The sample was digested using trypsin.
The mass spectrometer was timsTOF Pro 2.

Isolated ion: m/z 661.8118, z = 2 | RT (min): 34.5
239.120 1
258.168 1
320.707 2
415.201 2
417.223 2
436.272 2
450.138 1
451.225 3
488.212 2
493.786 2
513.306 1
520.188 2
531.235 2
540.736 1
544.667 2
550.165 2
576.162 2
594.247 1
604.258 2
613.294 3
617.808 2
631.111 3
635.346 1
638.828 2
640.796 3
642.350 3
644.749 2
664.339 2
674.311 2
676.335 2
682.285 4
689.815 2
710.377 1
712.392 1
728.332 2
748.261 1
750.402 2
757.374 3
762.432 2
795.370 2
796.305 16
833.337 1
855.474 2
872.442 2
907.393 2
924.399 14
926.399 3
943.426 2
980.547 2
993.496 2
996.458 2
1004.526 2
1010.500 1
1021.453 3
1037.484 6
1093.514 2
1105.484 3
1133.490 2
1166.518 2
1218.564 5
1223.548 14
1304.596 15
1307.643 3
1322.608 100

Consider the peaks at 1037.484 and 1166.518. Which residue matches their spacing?
A residue mass of 129.043, that of glutamate (E), matches the observed gap of 129.034.

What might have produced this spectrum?
VGELKDDDFER, confident

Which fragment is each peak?
precursor = 1322.608 | y6 = 796.305 | y10 = 1223.548 | y7 = 924.399 | y8 = 1037.484 | b6 = 642.350 | b7 = 757.374 | y3 = 451.225 | y9 = 1166.518

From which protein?
Dual specificity mitogen-activated protein kinase kinase 2 (MAP2K2, P36507), residues 64 to 74.

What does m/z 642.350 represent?
m/z 642.350: b6, the first 6 residues (VGELKD), charge 1+.